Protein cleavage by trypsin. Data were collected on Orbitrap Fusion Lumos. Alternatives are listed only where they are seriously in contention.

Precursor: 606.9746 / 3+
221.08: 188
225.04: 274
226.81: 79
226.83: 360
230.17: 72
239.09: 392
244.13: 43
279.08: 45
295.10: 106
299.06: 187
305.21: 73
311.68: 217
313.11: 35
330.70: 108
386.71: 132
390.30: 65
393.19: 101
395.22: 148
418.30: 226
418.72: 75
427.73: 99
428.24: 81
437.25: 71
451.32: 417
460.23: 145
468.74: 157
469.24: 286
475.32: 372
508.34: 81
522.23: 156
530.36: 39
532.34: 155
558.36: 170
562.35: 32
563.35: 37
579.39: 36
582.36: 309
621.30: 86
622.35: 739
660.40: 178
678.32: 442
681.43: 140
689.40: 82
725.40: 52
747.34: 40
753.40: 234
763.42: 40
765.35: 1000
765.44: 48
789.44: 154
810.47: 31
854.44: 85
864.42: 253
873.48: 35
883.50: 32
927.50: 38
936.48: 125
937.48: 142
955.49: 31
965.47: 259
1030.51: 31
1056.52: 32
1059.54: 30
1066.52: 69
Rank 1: [+304.2071]-LGM[+15.9949]MTTVSGVEMSR
Confidence: very strong
Modifications: a TMTpro tag on the N-terminus and oxidation on M3 | Molecular formula: C68[13C]7H132N18[15N]2O25S3 | Calculated monoisotopic mass: 1817.9010 Da | Mass error: +0.5 ppm | Intensity explained: 48%
Ion assignments:
221.08: 188 [unknown]
225.04: 274 [unknown]
226.81: 79 [unknown]
226.83: 360 [unknown]
230.17: 72 [unknown]
239.09: 392 [unknown]
244.13: 43 [int VSG]
279.08: 45 [int M[+15.9949]M]
295.10: 106 [unknown]
299.06: 187 [unknown]
305.21: 73 [whole tag]
311.68: 217 [unknown]
313.11: 35 [unknown]
330.70: 108 [unknown]
386.71: 132 [unknown]
390.30: 65 [a1]
393.19: 101 [y3]
395.22: 148 [unknown]
418.30: 226 [b1]
418.72: 75 [unknown]
427.73: 99 [unknown]
428.24: 81 [unknown]
437.25: 71 [unknown]
451.32: 417 [unknown]
460.23: 145 [unknown]
468.74: 157 [unknown]
469.24: 286 [unknown]
475.32: 372 [b2]
508.34: 81 [unknown]
522.23: 156 [y4]
530.36: 39 [unknown]
532.34: 155 [unknown]
558.36: 170 [b3-CH4SO]
562.35: 32 [unknown]
563.35: 37 [unknown]
579.39: 36 [unknown]
582.36: 309 [unknown]
621.30: 86 [y5]
622.35: 739 [b3]
660.40: 178 [unknown]
678.32: 442 [y6]
681.43: 140 [unknown]
689.40: 82 [b4-CH4SO]
725.40: 52 [a4]
747.34: 40 [y7-H2O]
753.40: 234 [b4]
763.42: 40 [unknown]
765.35: 1000 [y7]
765.44: 48 [unknown]
789.44: 154 [unknown]
810.47: 31 [unknown]
854.44: 85 [b5]
864.42: 253 [y8]
873.48: 35 [unknown]
883.50: 32 [unknown]
927.50: 38 [a6]
936.48: 125 [unknown]
937.48: 142 [b6-H2O]
955.49: 31 [b6]
965.47: 259 [y9]
1030.51: 31 [unknown]
1056.52: 32 [unknown]
1059.54: 30 [unknown]
1066.52: 69 [y10]